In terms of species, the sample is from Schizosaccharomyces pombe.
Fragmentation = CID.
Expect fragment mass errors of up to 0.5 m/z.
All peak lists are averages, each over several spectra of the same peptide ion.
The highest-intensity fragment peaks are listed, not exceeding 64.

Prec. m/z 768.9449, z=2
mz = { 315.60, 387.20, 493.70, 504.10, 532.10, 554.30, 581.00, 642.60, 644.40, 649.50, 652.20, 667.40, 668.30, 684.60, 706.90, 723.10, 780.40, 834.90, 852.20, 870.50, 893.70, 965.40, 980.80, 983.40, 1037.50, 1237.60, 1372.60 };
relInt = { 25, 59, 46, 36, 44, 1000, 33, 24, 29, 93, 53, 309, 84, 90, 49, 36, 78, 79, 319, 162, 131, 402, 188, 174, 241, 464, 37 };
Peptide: WISIGSILLPYFK, high, 99%
Modified residues: none
Formula: C78H117N15O17
Calculated mass: 1535.8752 Da
Explained intensity: 81%
Protein: Nucleoporin pom152 (pom152, O94385)
Species: Schizosaccharomyces pombe
What each peak is: 554.30 = y4, 1237.60 = y11, 965.40 = b9-H2O, 667.40 = y5, 1037.50 = y9, 980.80 = y8, 983.40 = b9, 870.50 = b8, 893.70 = y7, 649.50 = y5-H2O, 668.30 = y5 isotope, 780.40 = y6, 387.20 = b3, 1372.60 = b12-H2O, 644.40 = b6